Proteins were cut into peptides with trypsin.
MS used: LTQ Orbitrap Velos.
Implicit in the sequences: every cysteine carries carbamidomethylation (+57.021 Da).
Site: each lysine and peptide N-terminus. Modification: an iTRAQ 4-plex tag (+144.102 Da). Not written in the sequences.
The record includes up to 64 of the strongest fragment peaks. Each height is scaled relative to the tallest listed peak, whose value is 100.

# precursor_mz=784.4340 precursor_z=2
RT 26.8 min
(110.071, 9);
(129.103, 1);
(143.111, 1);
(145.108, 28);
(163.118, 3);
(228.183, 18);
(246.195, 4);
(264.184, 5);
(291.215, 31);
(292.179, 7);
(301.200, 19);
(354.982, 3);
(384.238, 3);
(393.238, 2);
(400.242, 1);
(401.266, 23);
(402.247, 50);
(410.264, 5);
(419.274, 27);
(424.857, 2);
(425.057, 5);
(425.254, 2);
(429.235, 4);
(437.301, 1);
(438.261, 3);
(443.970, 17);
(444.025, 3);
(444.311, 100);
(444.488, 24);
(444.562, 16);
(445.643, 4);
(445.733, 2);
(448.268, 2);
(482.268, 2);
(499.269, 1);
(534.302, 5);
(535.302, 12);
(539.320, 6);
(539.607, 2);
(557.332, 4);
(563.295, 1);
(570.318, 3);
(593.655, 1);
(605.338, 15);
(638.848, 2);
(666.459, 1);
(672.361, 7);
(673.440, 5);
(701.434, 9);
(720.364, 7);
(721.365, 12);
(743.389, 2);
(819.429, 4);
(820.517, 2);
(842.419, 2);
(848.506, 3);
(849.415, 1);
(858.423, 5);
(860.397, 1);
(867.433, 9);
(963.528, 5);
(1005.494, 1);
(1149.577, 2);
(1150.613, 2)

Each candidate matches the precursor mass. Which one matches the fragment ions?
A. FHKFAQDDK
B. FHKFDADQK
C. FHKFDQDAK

It is B, FHKFDADQK.

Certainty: near certain
Assigned peaks: 110.07: immonium H | 145.11: intact tag | 264.18: a1 | 291.22: y1 | 292.18: b1 | 401.27: y2-H2O | 402.25: y2-NH3 | 419.27: y2 | 429.24: b2 | 482.27: b5++ | 534.30: y3 | 535.30: int KFD | 557.33: int HKF | 570.32: y7++ | 605.34: y4 | 638.85: y8++ | 672.36: int HKFD | 673.44: a3 | 701.43: b3 | 720.36: y5 | 848.51: b4 | 849.42: y6-H2O | 867.43: y6 | 963.53: b5